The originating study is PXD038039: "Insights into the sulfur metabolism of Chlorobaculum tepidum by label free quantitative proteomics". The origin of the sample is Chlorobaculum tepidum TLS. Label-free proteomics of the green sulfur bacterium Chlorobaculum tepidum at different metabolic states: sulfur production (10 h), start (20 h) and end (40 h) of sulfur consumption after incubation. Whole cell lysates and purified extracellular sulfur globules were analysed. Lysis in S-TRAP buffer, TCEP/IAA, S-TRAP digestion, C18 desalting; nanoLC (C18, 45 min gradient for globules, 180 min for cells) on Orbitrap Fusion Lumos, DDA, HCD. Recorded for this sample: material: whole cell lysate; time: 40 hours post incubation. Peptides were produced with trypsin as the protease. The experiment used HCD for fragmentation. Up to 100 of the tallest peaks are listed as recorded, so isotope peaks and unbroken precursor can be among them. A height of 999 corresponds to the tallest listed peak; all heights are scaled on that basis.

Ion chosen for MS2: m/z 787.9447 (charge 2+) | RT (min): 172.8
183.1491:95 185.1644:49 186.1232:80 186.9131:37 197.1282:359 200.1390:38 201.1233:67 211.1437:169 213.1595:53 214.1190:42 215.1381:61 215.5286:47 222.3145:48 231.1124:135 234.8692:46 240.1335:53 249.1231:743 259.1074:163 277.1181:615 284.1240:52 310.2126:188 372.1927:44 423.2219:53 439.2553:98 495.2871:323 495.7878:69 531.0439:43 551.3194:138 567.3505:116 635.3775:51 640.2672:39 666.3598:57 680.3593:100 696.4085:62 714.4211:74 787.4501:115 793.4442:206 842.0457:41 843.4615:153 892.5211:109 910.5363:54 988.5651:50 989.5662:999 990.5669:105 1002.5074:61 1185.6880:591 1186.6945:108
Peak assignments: y3 +FEK 423.2219, y4 +K 551.3194, y5 +E 680.3593, y6 +I 793.4442, y7 +V 892.5211, y8 +P 989.5662, y8++ 495.2871, y10 +PV 1185.6880, b2 +EF 277.1181, y12-H2O++ 714.4211, b2-H2O 259.1074, b3-H2O 372.1927, a2 249.1231, internal LP-CO 183.1491, internal VI-CO 185.1644, internal PV 197.1282, internal LP 211.1437, internal VI 213.1595, internal LPV 310.2126, internal PVIE 439.2553, internal PVIEK 567.3505, internal PVPVIE 635.3775, y8++ M+1 495.7878, y8 M+1 990.5669, y10 M+1 1186.6945
Hits:
1) EFLPVPVIEKFEK	0.99
PTMs: none; Error: -0.5 ppm; Explained intensity: 80%; Cleavages seen: 8 of 12; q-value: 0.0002; Protein match: Probable glycine dehydrogenase (decarboxylating) subunit 2 (gcvPB, Q8KAN3); Location: 293-305; Organism: Chlorobaculum tepidum; Neutral mass: 1573.875 Da; Peptide ends: one end was not made by the enzyme